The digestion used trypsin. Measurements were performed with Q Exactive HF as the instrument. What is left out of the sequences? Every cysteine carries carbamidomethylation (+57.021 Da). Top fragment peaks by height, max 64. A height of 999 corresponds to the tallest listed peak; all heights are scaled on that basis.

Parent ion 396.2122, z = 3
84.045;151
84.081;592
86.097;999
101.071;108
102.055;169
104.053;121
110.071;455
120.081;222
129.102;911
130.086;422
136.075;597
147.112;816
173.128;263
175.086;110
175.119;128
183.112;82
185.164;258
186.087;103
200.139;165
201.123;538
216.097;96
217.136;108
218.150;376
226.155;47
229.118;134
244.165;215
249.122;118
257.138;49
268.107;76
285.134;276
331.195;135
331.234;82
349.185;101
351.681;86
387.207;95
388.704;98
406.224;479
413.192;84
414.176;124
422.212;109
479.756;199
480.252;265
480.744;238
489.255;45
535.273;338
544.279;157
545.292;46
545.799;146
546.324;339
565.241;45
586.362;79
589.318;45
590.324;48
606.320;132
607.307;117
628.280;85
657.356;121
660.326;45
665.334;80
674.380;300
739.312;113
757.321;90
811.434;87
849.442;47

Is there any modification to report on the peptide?
No modification to report.

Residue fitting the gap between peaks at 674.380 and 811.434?
The spacing of 137.054 matches histidine (H), whose residue mass is 137.059.

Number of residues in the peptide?
Length: 10 residues.

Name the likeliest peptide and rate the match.
- VEFHQSQIAK (99%)

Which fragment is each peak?
- Imm-L/I, 86.097
- y1-H2O, 129.102
- y1, 147.112
- Imm-K-NH3, 84.081
- a2, 201.123
- y7²⁺, 406.224
- Imm-H, 110.071
- y1-NH3, 130.086
- y2, 218.150
- y5, 546.324
- y9-H2O²⁺, 535.273
- y6, 674.380
- internal-FH, 285.134
- Imm-F, 120.081
- y8²⁺, 479.756
- Imm-E, 102.055
- y2-H2O, 200.139
- y9²⁺, 544.279
- Imm-E-H2O, 84.045
- b2, 229.118
- internal-EFH, 414.176
- y6-NH3, 657.356
- Imm-Q, 101.071
- internal-QS, 216.097
- y7, 811.434
- internal-FHQ, 413.192
- y3, 331.234
- internal-FH-CO, 257.138

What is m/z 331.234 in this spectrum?
m/z 331.234: y3, the last 3 residues (IAK), charge 1+.

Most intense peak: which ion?
At m/z 86.097 the ion is Imm-L/I, which denotes the immonium ion of leucine or isoleucine.